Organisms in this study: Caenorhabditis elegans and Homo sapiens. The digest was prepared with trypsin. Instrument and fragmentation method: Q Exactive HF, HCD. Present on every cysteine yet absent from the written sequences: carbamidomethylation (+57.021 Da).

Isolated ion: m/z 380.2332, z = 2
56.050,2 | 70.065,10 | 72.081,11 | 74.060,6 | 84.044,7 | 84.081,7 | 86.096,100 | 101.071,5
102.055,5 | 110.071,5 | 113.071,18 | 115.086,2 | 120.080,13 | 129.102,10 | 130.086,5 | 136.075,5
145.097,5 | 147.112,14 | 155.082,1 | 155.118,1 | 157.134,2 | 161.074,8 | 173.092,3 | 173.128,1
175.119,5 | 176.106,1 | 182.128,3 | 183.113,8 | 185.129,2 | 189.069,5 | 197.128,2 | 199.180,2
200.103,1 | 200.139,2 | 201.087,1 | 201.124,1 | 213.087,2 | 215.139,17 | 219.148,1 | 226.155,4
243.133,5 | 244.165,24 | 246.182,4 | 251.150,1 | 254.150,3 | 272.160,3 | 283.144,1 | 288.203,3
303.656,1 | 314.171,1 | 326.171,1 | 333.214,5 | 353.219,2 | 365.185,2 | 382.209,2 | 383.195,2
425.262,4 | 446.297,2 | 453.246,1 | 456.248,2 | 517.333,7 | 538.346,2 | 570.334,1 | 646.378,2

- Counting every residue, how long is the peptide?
  7 residues.

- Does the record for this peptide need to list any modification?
  No, there is none to report.

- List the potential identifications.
    LEALSVK - almost certain

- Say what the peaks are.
  147.11	y1 +K
246.18	y2 +V
333.21	y3 +S
446.30	y4 +L
517.33	y5 +A
646.38	y6 +E
243.13	b2 +LE
314.17	b3 +A
129.10	y1-H2O
130.09	y1-NH3
215.14	a2
157.13	int(AL-CO)
173.09	int(EA-CO)
173.13	int(LS-CO)
183.11	int(LS-H2O)
185.13	int(AL)
201.09	int(EA)
201.12	int(LS)
254.15	int(ALS-H2O)
272.16	int(ALS)
72.08	V immonium
84.04	E-H2O immonium
84.08	K-NH3 immonium
86.10	L/I immonium
102.06	E immonium

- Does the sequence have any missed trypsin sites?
  No missed cleavages.